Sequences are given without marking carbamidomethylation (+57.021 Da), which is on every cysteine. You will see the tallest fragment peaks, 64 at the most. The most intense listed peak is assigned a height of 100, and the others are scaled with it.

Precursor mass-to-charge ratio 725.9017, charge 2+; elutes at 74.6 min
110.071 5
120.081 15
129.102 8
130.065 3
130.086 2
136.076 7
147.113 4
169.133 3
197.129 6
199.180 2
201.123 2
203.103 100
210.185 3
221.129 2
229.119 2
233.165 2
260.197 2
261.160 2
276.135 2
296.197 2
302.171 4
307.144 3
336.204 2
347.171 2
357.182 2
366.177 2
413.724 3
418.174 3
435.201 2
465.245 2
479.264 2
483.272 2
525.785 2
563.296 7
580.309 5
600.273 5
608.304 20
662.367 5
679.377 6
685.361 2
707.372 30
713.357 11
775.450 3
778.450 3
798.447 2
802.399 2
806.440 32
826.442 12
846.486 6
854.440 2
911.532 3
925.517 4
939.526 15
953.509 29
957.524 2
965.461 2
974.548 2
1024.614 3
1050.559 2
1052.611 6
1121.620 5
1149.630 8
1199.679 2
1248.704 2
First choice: DLLEHVVFPVVPS - 98%
Mods: none; Chemical formula: C69H107N15O19; Monoisotopic mass: 1449.7868 Da; Precursor mass error: +1.4 ppm; Intensity explained: 66%; Bonds covered: 8 of 12; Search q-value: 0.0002; Precursor neutral mass: 1449.789 Da; Cleavage: one end was not made by the enzyme; Order not shown by the fragments: D1-L2, L3-H5, P12-S13
Ions assigned:
110.071 5 immonium H
120.081 15 immonium F
129.102 8 n/a
130.065 3 n/a
130.086 2 n/a
136.076 7 n/a
147.113 4 n/a
169.133 3 internal-PV-CO
197.129 6 internal-PV
199.180 2 n/a
201.123 2 a(2)
203.103 100 y(2)
210.185 3 n/a
221.129 2 n/a
229.119 2 b(2)
233.165 2 n/a
260.197 2 n/a
261.160 2 n/a
276.135 2 n/a
296.197 2 internal-PVV
302.171 4 y(3)
307.144 3 n/a
336.204 2 internal-HVV
347.171 2 n/a
357.182 2 n/a
366.177 2 internal-EHV
413.724 3 n/a
418.174 3 n/a
435.201 2 n/a
465.245 2 internal-EHVV
479.264 2 internal-LEHV
483.272 2 internal-HVVF
525.785 2 b(9)(2+)
563.296 7 n/a
580.309 5 a(5)
600.273 5 n/a
608.304 20 b(5)
662.367 5 n/a
679.377 6 a(6)
685.361 2 n/a
707.372 30 b(6)
713.357 11 n/a
775.450 3 n/a
778.450 3 a(7)
798.447 2 n/a
802.399 2 n/a
806.440 32 b(7)
826.442 12 n/a
846.486 6 n/a
854.440 2 n/a
911.532 3 n/a
925.517 4 a(8)
939.526 15 n/a
953.509 29 b(8)
957.524 2 n/a
965.461 2 n/a
974.548 2 n/a
1024.614 3 n/a
1050.559 2 b(9)
1052.611 6 n/a
1121.620 5 n/a
1149.630 8 b(10)
1199.679 2 n/a
1248.704 2 b(11)

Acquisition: Protein cleavage by trypsin. The peptide ions were fragmented by HCD; the mass spectrometer was Orbitrap Exploris 480.